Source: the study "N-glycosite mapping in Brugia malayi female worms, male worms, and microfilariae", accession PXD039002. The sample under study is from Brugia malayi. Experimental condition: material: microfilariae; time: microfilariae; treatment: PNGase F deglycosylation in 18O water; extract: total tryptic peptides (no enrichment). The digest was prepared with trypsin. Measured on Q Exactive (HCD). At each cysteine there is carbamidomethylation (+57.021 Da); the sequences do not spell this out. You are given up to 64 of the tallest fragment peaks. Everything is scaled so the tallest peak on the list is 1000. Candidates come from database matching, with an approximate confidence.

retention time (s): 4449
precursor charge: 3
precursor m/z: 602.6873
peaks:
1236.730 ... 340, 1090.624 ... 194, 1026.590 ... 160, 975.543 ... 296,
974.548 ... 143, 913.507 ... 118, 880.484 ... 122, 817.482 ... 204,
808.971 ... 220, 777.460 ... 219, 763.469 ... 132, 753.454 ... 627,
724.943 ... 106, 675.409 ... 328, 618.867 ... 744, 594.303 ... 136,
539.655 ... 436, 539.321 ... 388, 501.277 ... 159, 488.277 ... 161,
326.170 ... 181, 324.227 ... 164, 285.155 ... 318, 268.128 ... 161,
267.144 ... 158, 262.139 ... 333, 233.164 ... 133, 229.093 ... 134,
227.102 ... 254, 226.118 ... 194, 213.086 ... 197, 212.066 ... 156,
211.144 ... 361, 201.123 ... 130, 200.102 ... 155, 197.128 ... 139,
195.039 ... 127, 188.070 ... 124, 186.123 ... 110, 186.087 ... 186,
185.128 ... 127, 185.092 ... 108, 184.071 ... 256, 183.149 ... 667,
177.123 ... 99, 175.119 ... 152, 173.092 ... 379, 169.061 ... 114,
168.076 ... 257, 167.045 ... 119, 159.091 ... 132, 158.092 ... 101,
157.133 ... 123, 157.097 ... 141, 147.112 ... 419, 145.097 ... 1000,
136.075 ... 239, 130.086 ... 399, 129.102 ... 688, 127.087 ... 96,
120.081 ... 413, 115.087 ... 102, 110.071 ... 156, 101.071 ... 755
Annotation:
| m/z | ion |
|---|---|
| 147.11 | y1+ |
| 262.14 | y2+ |
| 913.51 | y8+ |
| 1026.59 | y9+ |
| 1236.73 | y11+ |
| 618.87 | y11++ |
| 675.41 | y12++ |
| 724.94 | y13++ |
| 753.45 | y14++ |
| 817.48 | y15++ |
| 173.09 | b2+ |
| 129.10 | y1-H2O+ |
| 130.09 | y1-NH3+ |
| 808.97 | y15-NH3++ |
| 145.10 | a2+ |
| 285.16 | internal-QGV |
| 324.23 | internal-LPI |
| 326.17 | internal-PEV |
| 101.07 | immonium Q |
Best hit: TAQGVLPILARPEVVDK
Confidence: 99%
Cleavages seen: 9 of 16
Neutral mass: 1805.040 Da